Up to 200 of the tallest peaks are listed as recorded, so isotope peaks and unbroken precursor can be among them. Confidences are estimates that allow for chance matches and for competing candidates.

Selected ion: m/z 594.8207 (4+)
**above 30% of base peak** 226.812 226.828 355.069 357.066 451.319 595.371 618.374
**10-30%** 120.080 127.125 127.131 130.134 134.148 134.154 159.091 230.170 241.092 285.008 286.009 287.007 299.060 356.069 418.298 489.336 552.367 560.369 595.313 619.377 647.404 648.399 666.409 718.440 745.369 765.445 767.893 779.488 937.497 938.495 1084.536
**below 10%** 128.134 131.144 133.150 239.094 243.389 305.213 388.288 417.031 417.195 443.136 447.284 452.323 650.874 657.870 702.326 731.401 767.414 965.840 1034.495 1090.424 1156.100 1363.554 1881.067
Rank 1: (+304.21)-LAEFGDM(+15.99)PSSLEINTK(+304.21) [99%]
PTMs: a TMTpro tag on the N-terminus, oxidation on M7 and a TMTpro tag on K16; Chemical formula: C92[13C]14H172N20[15N]4O34S; Error: -0.1 ppm; Matched intensity: 37%; Taxon: Bdellovibrio bacteriovorus; Residues whose order the peaks leave open: G5-D6, P8-E12
Matched peaks: 451.32 [y1], 552.37 [y2], 666.41 [y3], 779.49 [y4], 418.30 [b1], 489.34 [b2], 618.37 [b3], 765.45 [b4], 937.50 [b6], 1084.54 [b7], 648.40 [y3-H2O], 417.20 [internal SSLE], 120.08 [F immonium], 305.21 [tag ion], 127.13 [tag reporter], 127.13 [tag reporter], 128.13 [tag reporter], 130.13 [tag reporter], 131.14 [tag reporter], 133.15 [tag reporter], 134.15 [tag reporter], 134.15 [tag reporter], 452.32 [y1 13C], 619.38 [b3 13C], 938.50 [b6 13C]

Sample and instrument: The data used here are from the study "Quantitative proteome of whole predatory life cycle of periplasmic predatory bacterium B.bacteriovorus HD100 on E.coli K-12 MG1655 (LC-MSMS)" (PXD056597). Taxonomy: Bdellovibrio bacteriovorus HD100. Recorded for this sample: strain: HD100 and K-12 MG1655; material: cell pellet; genotype: wild type; medium: Ca/HEPES buffer. Proteolysis was carried out with trypsin. The measurements were made on Orbitrap Fusion Lumos.